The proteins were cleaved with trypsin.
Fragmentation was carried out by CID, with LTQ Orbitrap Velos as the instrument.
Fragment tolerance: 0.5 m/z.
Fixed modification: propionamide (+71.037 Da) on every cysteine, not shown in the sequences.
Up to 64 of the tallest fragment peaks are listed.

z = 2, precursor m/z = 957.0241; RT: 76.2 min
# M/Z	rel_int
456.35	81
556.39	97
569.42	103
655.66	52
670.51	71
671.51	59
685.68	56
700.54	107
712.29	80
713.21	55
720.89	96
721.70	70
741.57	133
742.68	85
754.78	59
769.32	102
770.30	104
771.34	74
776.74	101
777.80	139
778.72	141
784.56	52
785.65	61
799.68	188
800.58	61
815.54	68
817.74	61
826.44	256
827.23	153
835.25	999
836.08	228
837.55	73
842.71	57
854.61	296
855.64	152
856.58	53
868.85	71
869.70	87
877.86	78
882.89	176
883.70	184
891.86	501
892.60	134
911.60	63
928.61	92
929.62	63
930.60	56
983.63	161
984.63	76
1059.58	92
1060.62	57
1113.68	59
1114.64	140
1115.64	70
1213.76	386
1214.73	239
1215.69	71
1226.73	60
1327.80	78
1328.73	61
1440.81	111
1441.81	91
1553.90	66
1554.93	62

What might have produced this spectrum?
GKDAALNAIEMVNLLDII
Certainty: 99%
Not ruled out: none close

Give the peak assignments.
y4-NH3 456.35, b6 556.39, y5-NH3 569.42, b7 670.51, y6 700.54, b8 741.57, y7 799.68, y7 13C 800.58, b16^2 835.25, b9-NH3 837.55, b9 854.61, b9 13C 855.64, b17^2 891.86, y17^2 928.61, y8 930.60, b10 983.63, b10 13C 984.63, y9 1059.58, y9 13C 1060.62, b11 1114.64, b11 13C 1115.64, b12 1213.76, b12 13C 1214.73, y11-NH3 1226.73, b13 1327.80, b13 13C 1328.73, b14 1440.81, b14 13C 1441.81, b15 1553.90, b15 13C 1554.93

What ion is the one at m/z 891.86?
The signal at m/z 891.86 is annotated b17^2: the first 17 residues (GKDAALNAIEMVNLLDI), charge 2+.

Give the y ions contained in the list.
y6, y7, y8, y9 and y17.

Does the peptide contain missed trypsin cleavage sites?
Yes; the enzyme missed 1, after K2.